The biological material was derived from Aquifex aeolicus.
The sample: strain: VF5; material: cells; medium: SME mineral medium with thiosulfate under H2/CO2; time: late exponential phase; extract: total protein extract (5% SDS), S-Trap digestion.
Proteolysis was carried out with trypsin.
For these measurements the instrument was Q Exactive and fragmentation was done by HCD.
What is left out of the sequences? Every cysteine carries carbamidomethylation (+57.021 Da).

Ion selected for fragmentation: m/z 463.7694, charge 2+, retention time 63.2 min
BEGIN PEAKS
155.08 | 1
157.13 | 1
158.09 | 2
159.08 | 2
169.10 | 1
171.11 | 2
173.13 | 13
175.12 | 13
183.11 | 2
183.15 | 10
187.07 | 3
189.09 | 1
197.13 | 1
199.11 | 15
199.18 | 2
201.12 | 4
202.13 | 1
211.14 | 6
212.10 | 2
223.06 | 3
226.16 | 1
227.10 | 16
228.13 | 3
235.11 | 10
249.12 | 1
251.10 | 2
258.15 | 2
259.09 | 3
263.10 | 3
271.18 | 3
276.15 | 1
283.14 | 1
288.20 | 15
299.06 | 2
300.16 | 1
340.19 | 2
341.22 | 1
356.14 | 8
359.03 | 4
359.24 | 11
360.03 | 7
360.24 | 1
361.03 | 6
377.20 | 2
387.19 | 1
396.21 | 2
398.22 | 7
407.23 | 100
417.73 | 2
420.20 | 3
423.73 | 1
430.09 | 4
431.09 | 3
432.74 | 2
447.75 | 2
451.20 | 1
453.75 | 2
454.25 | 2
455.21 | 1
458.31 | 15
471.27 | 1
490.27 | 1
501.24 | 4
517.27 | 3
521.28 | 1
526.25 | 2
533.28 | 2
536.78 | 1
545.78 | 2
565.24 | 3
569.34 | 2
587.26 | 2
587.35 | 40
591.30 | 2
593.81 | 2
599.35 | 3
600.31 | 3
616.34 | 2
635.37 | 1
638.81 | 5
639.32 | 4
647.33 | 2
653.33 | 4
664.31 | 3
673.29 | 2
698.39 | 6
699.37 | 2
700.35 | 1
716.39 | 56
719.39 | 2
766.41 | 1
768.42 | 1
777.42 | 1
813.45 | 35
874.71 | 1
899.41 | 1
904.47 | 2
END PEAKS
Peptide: LPEEVAIR (prob. 99%)
Modified residues: none
Molecular formula: C41H71N11O13
Error: +1.0 ppm
Bond coverage: 7 of 7
Source protein: DNA ligase (ligA, O66880)
Location: 448-455
Precursor neutral mass: 925.524 Da
Residues the ladder does not order: none
Labelled peaks:
y1-17: 158.09
internal VA: 171.11
y1: 175.12
a2: 183.15
internal PE-28: 199.11
b2: 211.14
internal PE: 227.10
internal EE: 259.09
y2-17: 271.18
y2: 288.20
b3: 340.19
internal PEE: 356.14
y3: 359.24
y7-18^2: 398.22
y7^2: 407.23
internal PEEV: 455.21
y4: 458.31
internal PEEVA: 526.25
y5-18: 569.34
y5: 587.35
y6-18: 698.39
y6-17: 699.37
y6: 716.39
y7: 813.45